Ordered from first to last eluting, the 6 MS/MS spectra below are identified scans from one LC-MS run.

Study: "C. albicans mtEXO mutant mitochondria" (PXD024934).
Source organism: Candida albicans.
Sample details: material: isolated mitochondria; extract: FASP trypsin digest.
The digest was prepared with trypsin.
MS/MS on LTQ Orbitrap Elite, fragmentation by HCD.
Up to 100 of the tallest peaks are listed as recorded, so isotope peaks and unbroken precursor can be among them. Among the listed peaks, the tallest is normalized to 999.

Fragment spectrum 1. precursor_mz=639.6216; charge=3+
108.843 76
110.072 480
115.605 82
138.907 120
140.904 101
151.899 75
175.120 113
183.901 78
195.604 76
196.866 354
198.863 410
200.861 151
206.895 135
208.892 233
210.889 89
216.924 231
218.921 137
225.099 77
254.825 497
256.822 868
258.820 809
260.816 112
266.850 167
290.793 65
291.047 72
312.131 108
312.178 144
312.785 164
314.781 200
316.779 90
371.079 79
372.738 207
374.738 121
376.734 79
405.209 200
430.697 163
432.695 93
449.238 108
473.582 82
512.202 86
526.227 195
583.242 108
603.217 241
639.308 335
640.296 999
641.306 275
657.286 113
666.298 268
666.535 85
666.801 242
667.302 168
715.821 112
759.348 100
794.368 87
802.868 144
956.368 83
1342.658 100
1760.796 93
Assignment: SSHSSVPSSASDSHNHHR at M+1
Match probability: 0.90
Could also be: nothing close
Calculated mass: 1914.8317 Da
Peak identities:
  110.072 immonium H
  175.120 y1
  312.131 b3
  312.178 y2
  449.238 y3
  657.286 y12-H2O++
  666.298 y12++
  666.801 y12++ isotope
  667.302 y12++ 2nd isotope
  759.348 y14++
  802.868 y15++

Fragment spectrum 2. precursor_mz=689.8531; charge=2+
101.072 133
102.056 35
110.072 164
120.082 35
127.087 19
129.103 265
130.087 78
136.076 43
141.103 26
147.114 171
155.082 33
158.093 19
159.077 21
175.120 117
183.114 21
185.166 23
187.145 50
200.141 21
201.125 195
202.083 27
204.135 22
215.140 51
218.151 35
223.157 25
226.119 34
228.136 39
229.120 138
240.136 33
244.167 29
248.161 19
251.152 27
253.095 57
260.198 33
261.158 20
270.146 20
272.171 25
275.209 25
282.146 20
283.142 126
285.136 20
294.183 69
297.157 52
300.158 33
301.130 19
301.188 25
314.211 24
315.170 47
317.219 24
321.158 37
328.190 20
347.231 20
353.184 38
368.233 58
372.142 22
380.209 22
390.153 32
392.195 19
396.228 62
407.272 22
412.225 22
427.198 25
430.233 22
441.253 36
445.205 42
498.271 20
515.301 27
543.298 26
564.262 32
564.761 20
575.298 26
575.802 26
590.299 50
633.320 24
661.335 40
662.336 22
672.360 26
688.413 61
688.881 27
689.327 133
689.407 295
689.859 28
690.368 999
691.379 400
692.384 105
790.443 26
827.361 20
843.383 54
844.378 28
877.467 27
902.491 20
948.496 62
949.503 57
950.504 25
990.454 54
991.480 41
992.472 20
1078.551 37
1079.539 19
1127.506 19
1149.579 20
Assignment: DLASNSASDIEKK at M+1
Match probability: 0.99
Could also be: nothing close
Calculated mass: 1376.6783 Da
Peak identities:
  102.056 immonium E
  129.103 y1-H2O
  130.087 y1-NH3
  147.114 y1
  201.125 a2
  229.120 b2
  275.209 y2
  282.146 b3-H2O
  300.158 b3
  430.233 y8-H2O++
  575.298 y11++
  575.802 y11++ isotope
  790.443 y7
  877.467 y8
  1078.551 y10
  1149.579 y11

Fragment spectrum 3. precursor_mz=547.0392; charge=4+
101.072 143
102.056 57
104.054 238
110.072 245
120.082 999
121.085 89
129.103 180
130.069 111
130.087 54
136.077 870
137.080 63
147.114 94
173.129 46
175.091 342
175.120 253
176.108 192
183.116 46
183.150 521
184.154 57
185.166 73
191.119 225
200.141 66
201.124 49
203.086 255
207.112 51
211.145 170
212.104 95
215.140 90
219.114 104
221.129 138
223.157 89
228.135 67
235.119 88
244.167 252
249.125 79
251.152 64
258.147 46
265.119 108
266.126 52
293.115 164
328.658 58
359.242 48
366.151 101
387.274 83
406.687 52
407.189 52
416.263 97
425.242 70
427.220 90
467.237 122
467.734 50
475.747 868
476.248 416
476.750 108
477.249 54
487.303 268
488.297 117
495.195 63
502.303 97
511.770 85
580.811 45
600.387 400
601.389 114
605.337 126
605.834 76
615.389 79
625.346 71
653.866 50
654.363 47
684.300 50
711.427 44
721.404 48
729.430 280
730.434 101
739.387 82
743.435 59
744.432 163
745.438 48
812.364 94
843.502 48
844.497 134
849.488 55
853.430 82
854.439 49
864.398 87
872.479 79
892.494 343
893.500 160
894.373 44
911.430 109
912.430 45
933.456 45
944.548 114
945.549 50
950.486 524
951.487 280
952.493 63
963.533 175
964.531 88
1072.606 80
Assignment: YKDNYQVLPIPNNHELAR at M+1
Match probability: 0.99
Could also be: nothing close
Calculated mass: 2183.1124 Da
Peak identities:
  101.072 immonium Q
  102.056 immonium E
  110.072 immonium H
  136.077 immonium Y
  137.080 immonium Y isotope
  175.120 y1
  359.242 y3
  366.151 internal-NNH
  406.687 b6++
  407.189 b3
  425.242 y11+++
  427.220 y7++
  467.237 y8-NH3++
  467.734 y8-NH3++ isotope
  475.747 y8++
  476.248 y8++ isotope
  476.750 y8++ 2nd isotope
  477.249 y8++ 3rd isotope
  495.195 internal-NNHE
  580.811 y10++
  625.346 y5
  684.300 b5
  739.387 y6
  812.364 b6
  853.430 y7
  854.439 y7 isotope
  911.430 b7
  912.430 b7 isotope
  933.456 y8-NH3
  950.486 y8
  951.487 y8 isotope
  952.493 y8 2nd isotope

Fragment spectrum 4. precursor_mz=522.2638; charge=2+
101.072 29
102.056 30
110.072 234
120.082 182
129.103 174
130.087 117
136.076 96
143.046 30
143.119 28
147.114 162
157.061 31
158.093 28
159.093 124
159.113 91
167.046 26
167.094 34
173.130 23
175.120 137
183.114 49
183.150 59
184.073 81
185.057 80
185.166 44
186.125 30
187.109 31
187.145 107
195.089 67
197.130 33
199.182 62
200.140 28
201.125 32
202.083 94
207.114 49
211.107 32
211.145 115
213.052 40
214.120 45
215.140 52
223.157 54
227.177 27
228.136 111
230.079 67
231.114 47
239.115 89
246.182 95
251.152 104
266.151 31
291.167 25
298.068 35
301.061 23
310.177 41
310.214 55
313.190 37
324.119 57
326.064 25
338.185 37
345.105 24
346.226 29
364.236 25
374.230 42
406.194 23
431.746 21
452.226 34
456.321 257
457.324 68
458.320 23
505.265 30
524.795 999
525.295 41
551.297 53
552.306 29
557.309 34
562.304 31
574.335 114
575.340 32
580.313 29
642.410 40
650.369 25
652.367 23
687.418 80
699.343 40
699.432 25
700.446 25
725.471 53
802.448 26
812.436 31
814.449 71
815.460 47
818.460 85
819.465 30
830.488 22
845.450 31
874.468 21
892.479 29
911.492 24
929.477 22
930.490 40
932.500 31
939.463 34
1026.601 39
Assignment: NDN[Deamidated]GWPLVK
Match probability: 0.99
Could also be: nothing close
Calculated mass: 1042.5084 Da | Error: +4.5 ppm
Peak identities:
  129.103 y1-H2O
  130.087 y1-NH3
  147.114 y1
  159.093 immonium W
  202.083 a2
  213.052 b2-NH3
  230.079 b2
  246.182 y2
  313.190 y5-NH3++
  345.105 b3
  456.321 y4
  457.324 y4 isotope
  814.449 y7
  929.477 y8

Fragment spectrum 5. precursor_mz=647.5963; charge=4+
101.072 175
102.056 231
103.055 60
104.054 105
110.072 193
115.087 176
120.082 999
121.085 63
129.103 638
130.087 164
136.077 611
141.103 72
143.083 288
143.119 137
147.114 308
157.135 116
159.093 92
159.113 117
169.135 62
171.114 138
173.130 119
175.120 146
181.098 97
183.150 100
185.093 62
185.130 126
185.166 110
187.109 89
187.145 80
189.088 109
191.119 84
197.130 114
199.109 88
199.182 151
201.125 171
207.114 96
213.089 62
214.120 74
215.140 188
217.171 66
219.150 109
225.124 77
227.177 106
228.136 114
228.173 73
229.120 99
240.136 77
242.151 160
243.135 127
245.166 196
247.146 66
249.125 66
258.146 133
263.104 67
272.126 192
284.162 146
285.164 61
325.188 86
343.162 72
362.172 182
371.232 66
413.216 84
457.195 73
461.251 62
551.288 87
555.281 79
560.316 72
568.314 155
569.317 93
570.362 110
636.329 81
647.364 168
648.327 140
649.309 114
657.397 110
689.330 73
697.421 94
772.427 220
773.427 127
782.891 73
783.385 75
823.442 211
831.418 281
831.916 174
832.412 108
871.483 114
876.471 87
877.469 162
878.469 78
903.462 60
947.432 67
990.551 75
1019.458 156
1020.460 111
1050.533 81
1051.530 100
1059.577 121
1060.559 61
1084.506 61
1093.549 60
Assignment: VKLELGGIDPTEELKQFFEHEK at M+1
Match probability: 0.90
Could also be: nothing close
Calculated mass: 2585.3377 Da
Peak identities:
  101.072 immonium Q
  102.056 immonium E
  110.072 immonium H
  120.082 immonium F
  121.085 immonium F isotope
  129.103 y1-H2O
  130.087 y1-NH3
  147.114 y1
  207.114 y3++
  228.136 internal-LGG
  228.173 b2
  258.146 y2-H2O
  343.162 internal-GGID
  371.232 internal-KLE
  413.216 y3
  457.195 internal-PTEE
  689.330 y5
  697.421 b7
  782.891 y12++
  831.418 y13++
  831.916 y13++ isotope
  832.412 y13++ 2nd isotope
  947.432 y7-NH3
  1050.533 y18-NH3++

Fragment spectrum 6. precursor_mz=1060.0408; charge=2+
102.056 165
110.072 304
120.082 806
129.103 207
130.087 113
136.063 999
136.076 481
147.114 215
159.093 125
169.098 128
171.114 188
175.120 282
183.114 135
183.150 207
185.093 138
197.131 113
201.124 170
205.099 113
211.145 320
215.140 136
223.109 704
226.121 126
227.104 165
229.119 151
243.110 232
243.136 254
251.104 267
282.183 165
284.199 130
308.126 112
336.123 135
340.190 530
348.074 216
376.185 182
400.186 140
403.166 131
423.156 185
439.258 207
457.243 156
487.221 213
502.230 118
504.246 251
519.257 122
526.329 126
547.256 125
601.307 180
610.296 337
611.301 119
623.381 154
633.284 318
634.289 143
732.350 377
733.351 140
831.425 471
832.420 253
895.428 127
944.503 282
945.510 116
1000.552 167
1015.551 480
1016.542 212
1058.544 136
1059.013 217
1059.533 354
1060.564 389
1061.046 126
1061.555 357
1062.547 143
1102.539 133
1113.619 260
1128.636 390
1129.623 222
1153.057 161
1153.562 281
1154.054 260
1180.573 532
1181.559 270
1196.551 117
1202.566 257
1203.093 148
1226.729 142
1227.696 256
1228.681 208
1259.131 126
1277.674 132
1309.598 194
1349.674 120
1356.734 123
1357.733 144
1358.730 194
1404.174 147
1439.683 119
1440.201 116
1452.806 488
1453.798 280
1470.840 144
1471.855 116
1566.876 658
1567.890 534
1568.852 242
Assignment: SYGDEPLEVLAIVVEQNDK at M+1
Match probability: 0.99
Could also be: nothing close
Calculated mass: 2117.0528 Da
Peak identities:
  102.056 immonium E
  129.103 y1-H2O
  130.087 y1-NH3
  136.076 immonium Y
  147.114 y1
  223.109 a2
  251.104 b2
  284.199 internal-VLA
  308.126 b3
  336.123 internal-YGD
  340.190 internal-EPL
  376.185 y3
  423.156 b4
  439.258 internal-PLEV
  487.221 y4-NH3
  504.246 y4
  623.381 internal-PLEVLA
  633.284 y5
  634.289 y5 isotope
  732.350 y6
  733.351 y6 isotope
  831.425 y7
  944.503 y8
  945.510 y8 isotope
  1015.551 y9
  1059.533 precursor++
  1128.636 y10
  1227.696 y11
  1356.734 y12
  1357.733 y12 isotope
  1358.730 y12 2nd isotope
  1452.806 y13-NH3
  1453.798 y13-NH3 isotope
  1566.876 y14
  1567.890 y14 isotope